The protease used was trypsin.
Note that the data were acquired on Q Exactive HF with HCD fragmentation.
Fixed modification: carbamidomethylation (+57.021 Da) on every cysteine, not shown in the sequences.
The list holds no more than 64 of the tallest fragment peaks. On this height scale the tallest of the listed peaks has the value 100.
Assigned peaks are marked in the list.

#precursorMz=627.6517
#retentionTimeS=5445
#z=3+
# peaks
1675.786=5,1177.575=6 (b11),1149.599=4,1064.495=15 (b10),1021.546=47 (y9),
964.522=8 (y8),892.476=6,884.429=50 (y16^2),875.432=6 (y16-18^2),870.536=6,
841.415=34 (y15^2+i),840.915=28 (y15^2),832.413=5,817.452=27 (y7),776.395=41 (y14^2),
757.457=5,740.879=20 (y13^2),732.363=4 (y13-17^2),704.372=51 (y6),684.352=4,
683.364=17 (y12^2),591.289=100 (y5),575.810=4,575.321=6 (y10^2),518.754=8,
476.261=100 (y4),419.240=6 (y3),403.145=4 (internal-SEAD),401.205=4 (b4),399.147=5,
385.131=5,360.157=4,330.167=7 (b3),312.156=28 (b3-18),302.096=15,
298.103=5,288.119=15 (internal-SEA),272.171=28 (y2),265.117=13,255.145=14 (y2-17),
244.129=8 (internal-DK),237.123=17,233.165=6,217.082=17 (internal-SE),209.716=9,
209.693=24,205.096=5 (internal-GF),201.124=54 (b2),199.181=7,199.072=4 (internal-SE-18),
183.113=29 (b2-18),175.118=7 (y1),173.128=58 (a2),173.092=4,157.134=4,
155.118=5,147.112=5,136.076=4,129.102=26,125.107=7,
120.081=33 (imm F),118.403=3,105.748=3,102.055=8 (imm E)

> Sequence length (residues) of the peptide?
Its length is 17 residues.

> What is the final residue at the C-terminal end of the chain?
Arginine, R.

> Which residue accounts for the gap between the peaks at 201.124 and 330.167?
The gap comes to 129.043. The residue that fits is glutamate (E), residue mass 129.043.

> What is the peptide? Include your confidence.
LSEADTDKGFLLDGFPR (99%)

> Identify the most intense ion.
m/z 591.289 is assigned as y5, that is, the last 5 residues (DGFPR), charge 1+.

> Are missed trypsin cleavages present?
Missed sites: 1, after K8.